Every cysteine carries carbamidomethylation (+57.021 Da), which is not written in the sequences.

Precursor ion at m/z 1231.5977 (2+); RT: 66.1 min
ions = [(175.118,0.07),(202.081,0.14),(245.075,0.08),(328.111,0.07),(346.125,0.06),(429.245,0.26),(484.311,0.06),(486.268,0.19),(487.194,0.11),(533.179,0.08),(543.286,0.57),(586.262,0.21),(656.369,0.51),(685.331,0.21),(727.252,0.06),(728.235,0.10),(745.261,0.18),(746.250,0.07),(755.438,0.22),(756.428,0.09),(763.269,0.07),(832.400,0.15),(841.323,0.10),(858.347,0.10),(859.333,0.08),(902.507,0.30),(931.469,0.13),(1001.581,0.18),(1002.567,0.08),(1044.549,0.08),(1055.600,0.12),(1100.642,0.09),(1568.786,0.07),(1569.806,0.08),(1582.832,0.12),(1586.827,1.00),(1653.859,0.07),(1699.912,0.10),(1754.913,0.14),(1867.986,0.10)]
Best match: NSSEDETLPTCQVVFVLGGPGAGK
Assignment confidence: firm
Close rivals: none
PTMs: only the fixed ones
Calculated mass: 2461.1795 Da
Error: +0.5 ppm
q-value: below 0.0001
Source protein: UMP-CMP kinase (PTTT1_LOCUS30434, A0A8J9SBY4)
Observed mass: 2461.181 Da
Order not fixed by the main ion series: N1-S2, S3-D5, E6-T7, P9-Q12, P20-K24
Peak identities: 202.081 is b(2), 245.075 is internal-ED, 328.111 is internal-DET-H2O, 346.125 is internal-DET, 429.245 is y(5), 486.268 is y(6), 487.194 is internal-PTCQ, 533.179 is b(5), 543.286 is y(7), 586.262 is internal-PTCQV, 656.369 is y(8), 685.331 is internal-PTCQVV, 745.261 is b(7)-H2O, 746.250 is b(7)-NH3, 755.438 is y(9), 763.269 is b(7), 858.347 is b(8)-H2O, 859.333 is b(8)-NH3, 902.507 is y(10), 1001.581 is y(11), 1100.642 is y(12), 1569.806 is y(16)-NH3, 1586.827 is y(16), 1699.912 is y(17)

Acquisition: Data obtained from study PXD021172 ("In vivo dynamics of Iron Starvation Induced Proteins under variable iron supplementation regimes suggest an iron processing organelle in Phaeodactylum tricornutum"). Species: Phaeodactylum tricornutum. Experimental condition: material: cells. Protease used: trypsin. The peptides were measured on Q Exactive Plus.